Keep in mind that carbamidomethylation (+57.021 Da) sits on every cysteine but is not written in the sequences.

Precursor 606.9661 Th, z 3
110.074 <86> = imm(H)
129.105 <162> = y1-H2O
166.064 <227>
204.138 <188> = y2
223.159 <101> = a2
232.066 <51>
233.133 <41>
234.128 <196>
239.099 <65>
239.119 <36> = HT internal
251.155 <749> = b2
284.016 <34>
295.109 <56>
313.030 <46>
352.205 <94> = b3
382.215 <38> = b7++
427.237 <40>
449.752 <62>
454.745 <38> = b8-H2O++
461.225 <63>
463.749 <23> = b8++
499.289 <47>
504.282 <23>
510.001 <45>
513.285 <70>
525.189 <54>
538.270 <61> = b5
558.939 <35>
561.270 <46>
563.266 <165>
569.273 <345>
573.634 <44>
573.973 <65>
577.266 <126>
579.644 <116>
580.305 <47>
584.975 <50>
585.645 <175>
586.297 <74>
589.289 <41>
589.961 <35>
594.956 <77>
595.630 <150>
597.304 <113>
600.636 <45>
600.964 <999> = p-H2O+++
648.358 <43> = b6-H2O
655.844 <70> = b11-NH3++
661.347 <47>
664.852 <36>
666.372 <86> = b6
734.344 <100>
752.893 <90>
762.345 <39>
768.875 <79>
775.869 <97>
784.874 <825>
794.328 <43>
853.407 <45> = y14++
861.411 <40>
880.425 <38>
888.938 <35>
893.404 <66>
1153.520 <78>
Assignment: IHTGEKPYICKQCGK, more likely than not, 80%; else IHTGEKPFKCKECGK, less likely, 10%
Precursor neutral mass: 1817.876 Da

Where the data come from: The sample is from Homo sapiens. Digestion enzyme: trypsin. Note that fragmentation was by HCD.